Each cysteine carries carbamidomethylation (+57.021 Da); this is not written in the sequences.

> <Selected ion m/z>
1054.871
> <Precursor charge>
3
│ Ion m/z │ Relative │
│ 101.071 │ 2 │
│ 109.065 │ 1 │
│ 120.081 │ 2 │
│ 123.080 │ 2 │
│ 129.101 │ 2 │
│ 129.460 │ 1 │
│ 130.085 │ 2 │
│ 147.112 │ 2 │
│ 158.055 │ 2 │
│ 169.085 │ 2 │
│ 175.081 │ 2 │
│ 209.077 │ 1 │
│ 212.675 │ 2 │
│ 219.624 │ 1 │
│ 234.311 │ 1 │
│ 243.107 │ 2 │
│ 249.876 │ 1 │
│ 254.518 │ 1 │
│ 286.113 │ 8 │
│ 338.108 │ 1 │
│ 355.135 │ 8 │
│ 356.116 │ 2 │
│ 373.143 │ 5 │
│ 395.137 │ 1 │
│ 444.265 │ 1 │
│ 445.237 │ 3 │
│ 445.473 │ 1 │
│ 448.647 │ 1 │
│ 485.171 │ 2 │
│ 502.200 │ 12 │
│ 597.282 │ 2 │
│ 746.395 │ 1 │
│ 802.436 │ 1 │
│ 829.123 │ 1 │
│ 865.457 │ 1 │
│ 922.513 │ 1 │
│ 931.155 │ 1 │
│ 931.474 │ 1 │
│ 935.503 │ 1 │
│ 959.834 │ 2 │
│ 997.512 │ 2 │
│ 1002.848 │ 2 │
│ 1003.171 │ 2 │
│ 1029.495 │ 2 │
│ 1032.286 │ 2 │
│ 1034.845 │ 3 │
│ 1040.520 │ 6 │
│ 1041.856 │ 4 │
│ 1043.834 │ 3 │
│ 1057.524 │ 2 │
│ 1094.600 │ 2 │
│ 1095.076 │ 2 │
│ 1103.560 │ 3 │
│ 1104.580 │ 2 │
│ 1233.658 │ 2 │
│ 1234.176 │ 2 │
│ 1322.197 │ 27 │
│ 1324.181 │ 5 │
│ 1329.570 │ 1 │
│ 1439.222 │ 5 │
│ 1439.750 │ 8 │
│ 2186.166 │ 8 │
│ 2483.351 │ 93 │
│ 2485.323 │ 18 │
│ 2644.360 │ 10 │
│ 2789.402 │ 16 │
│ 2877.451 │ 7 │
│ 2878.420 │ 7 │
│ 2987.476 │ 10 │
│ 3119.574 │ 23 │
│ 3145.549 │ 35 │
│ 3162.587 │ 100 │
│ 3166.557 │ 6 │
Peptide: [+43.0058]-NQSFCPTVNLDKLWTLVSEQTRVNAAK
Probability: 0.40
Other contenders: none close
Neutral mass: 3161.591 Da
Marked peaks: {"imm(Q)": 101.071, "imm(F)": 120.081, "y1-H2O": 129.101, "y1-NH3": 130.085, "y1": 147.112, "b1": 158.055, "b2": 286.113, "b3-H2O": 355.135, "b3-NH3": 356.116, "b3": 373.143, "SFC internal": 395.137, "y8^2": 444.265, "b4-H2O": 502.200, "y16^2": 922.513, "y25^3": 959.834, "y10": 1103.560, "y22-NH3^2": 1233.658, "y23^2": 1322.197, "y25^2": 1439.222, "y19": 2186.166, "y22": 2483.351, "y25": 2877.451, "y26-H2O": 2987.476, "p": 3162.587}

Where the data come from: Species listed for the study: Homo sapiens and Mus musculus. Recorded for this sample: method: HCD, Orbitrap MS/MS peak list (MaxQuant). The protease here was trypsin. Fragment m/z values are singly charged equivalents where a charge could be assigned, and as recorded otherwise.